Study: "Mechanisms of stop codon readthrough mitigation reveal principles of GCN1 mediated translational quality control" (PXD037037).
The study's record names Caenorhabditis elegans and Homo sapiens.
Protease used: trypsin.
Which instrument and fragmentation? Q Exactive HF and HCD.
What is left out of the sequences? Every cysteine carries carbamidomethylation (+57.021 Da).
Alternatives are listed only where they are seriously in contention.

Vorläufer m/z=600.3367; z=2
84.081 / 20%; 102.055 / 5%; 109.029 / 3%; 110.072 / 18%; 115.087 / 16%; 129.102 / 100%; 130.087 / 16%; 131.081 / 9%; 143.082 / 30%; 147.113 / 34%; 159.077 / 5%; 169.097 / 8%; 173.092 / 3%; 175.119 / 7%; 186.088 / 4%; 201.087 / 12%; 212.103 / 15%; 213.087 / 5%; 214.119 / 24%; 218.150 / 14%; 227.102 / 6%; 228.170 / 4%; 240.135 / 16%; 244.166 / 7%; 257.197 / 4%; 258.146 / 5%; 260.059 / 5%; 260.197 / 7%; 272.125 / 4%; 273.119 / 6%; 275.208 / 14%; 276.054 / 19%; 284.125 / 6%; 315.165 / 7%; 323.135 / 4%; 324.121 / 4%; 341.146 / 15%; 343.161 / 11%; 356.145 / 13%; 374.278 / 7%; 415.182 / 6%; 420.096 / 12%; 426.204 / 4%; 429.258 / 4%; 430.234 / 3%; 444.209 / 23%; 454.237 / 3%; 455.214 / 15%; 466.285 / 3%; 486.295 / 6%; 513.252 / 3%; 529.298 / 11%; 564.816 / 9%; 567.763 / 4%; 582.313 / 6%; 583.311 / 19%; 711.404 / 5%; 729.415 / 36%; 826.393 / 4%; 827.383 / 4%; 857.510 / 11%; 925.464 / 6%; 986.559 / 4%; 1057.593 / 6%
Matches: {"AAAEKPEEVKK": "99%"}
Modifications: none
Error: +2.6 ppm
Intensity explained: 61%
Bond coverage: 8 of 10
Protein's organism: Caenorhabditis elegans
Neutral mass: 1198.659 Da
Peak labels: 129.102: y1-H2O, 729.415: y6, 147.113: y1, 143.082: b2, 214.119: b3, 84.081: immonium K-NH3, 583.311: int(PEEVK), 115.087: a2, 130.087: y1-NH3, 455.214: int(PEEV), 275.208: y2, 356.145: int(PEE), 529.298: y9²⁺, 857.510: y7, 343.161: b4, 564.816: y10²⁺, 315.165: a4, 374.278: y3, 925.464: b9, 486.295: y4-NH3, 1057.593: y9, 711.404: y6-H2O, 102.055: immonium E, 986.559: y8, 429.258: y7²⁺, 272.125: int(AAE), 826.393: b8, 257.197: y2-H2O